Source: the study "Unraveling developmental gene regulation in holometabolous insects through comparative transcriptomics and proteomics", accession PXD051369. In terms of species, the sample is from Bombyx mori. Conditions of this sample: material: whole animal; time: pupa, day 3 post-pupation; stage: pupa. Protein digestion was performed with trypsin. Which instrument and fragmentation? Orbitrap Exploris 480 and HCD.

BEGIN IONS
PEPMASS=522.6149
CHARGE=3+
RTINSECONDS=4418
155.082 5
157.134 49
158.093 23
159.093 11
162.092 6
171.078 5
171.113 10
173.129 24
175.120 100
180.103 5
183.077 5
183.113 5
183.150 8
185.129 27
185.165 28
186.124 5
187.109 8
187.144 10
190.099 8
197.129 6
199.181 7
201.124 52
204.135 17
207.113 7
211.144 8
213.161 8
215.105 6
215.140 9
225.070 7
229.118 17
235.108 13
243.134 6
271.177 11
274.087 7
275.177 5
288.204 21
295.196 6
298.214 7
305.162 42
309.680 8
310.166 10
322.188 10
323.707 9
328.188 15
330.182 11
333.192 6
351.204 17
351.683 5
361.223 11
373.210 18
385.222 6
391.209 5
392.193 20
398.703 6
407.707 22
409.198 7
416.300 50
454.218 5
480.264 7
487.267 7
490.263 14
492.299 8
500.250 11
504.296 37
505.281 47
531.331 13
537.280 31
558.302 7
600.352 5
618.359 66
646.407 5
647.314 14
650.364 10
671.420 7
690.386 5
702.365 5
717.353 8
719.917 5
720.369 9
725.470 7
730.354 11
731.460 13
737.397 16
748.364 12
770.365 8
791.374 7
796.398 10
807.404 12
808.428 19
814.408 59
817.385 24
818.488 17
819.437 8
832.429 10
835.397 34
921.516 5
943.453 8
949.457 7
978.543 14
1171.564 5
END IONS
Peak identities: 201.124 -> a2; 229.118 -> b2; 309.680 -> y5^2; 385.222 -> b3; 409.198 -> b7-18^2; 416.300 -> y3; 500.250 -> b4; 531.331 -> y4; 600.352 -> y5-18; 618.359 -> y5; 647.314 -> b5; 720.369 -> a6; 730.354 -> b6-18; 748.364 -> b6; 807.404 -> a7; 817.385 -> b7-18; 818.488 -> y7; 835.397 -> b7
Interpretation: DIRDFTSISDLRK [high]
Molecular formula: C67H112N20O23
Intensity explained: 25%
Bonds covered: 9 of 12
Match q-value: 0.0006
Neutral mass: 1564.823 Da
Apparently also in the isolation window: KPILHGLASLGFSAR [z=3] - 175.120 -> y1; 333.192 -> y3; 537.280 -> y5; 646.407 -> b6; 650.364 -> y6; 737.397 -> y7; 921.516 -> y9; 978.543 -> y10